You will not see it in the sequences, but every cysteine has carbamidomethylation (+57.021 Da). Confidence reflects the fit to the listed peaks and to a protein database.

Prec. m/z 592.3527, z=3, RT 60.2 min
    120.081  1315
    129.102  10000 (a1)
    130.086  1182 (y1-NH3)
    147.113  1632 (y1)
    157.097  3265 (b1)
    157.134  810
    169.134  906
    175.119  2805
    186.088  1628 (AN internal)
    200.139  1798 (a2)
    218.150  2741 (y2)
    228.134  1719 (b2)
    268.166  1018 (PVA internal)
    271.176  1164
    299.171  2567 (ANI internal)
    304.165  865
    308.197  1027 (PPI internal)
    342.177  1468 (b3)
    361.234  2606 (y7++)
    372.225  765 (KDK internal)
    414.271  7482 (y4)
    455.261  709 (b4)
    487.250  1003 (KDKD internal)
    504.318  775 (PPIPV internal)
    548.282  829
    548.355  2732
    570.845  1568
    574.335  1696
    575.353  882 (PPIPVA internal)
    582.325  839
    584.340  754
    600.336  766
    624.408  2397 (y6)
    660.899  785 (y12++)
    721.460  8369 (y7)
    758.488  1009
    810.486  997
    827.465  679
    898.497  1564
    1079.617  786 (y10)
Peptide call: [Carbamyl]-IANILKDKDPPIPVAK
How sure: confident
Modifications: carbamylation on the N-terminus; Calculated mass: 1774.0353 Da; Bond coverage: 10 of 15; Species: Homo sapiens; Order not fixed by the main ion series: L5-K6, D7-D9, P11-I12, P13-V14

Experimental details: Origin (species): Homo sapiens. Conditions of this sample: clinical group: histologically normal; time: fetal; material: ovary; extract: basic reversed-phase peptide fractionation; method: basic reversed-phase fractionation, LTQ Orbitrap Elite; fraction: 16. Digestion enzyme: trypsin. The fragmentation method was HCD.